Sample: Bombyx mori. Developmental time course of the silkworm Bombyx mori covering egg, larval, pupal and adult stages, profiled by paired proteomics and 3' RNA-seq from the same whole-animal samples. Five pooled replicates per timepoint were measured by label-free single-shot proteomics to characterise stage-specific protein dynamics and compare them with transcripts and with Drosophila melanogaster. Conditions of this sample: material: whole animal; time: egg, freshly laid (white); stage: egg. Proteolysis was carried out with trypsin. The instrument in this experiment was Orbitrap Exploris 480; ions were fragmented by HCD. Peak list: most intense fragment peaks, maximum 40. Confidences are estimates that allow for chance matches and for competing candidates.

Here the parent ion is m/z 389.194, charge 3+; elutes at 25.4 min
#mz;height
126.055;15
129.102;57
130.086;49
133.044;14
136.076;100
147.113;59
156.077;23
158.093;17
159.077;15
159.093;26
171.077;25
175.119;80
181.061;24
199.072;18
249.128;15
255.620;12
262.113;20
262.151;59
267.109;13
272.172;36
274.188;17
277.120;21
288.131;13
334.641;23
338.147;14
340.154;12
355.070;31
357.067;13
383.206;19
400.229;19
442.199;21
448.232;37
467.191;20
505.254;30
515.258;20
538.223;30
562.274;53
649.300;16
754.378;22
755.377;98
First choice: AEHEALDQPR
Conf.: 99%
Other possibilities: n/a
Neutral mass: 1164.560 Da
Explained peaks: y1 at 175.119 | y2 at 272.172 | y3 at 400.229 | y4 at 515.258 | b3 at 338.147 | b4 at 467.191 | b5 at 538.223 | y1-17 at 158.093 | y3-17 at 383.206 | y4-18(2+) at 249.128